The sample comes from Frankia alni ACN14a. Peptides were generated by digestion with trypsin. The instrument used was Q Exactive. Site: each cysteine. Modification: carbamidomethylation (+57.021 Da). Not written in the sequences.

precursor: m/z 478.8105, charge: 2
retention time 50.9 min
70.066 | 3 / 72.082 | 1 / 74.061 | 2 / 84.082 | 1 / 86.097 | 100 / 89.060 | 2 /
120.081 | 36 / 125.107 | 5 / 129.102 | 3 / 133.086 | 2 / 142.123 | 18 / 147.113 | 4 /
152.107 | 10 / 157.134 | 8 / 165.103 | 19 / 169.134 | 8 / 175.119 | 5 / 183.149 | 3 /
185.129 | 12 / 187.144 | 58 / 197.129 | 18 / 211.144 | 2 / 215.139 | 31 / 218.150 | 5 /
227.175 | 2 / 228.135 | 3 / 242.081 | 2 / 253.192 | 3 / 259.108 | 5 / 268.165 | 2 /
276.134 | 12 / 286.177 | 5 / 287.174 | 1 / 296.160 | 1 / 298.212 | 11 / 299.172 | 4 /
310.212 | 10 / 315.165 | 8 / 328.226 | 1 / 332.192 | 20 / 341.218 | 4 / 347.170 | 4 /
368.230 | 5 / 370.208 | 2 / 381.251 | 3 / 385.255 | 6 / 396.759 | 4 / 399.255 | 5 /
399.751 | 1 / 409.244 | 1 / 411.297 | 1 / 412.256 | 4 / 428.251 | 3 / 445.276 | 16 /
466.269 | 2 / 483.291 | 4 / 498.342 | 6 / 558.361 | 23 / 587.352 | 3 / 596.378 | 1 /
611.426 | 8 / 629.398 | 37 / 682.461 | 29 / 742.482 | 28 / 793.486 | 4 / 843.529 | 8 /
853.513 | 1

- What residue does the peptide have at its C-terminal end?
  Lysine [K].

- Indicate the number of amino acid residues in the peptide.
  It contains 9 residues.

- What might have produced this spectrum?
  LTLALLNAK - firm

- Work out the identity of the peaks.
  {"86.097": "imm L/I", "187.144": "a(2)", "629.398": "y(6)", "215.139": "b(2)", "742.482": "y(7)", "558.361": "y(5)", "332.192": "y(3)", "197.129": "b(2)-H2O", "445.276": "y(4)", "185.129": "internal-LA", "298.212": "internal-LAL", "310.212": "b(3)-H2O", "315.165": "y(3)-NH3", "157.134": "internal-LA-CO", "843.529": "y(8)", "218.150": "y(2)", "286.177": "internal-TLA", "341.218": "internal-LLN", "412.256": "internal-ALLN", "147.113": "y(1)", "793.486": "b(8)-NH3", "299.172": "internal-LNA", "428.251": "y(4)-NH3", "228.135": "internal-LN", "129.102": "y(1)-H2O", "381.251": "b(4)-H2O", "74.061": "imm T", "268.165": "internal-TLA-H2O", "227.175": "internal-LL", "328.226": "b(3)", "84.082": "imm K-NH3", "411.297": "internal-LALL"}
Likely co-fragmented peptide: FQAILPLR, charge 2, m/z 479.30; its peaks: y(1) 175.119, b(2) 276.134, b(3) 347.170, y(3) 385.255, y(4) 498.342, y(5) 611.426, y(6) 682.461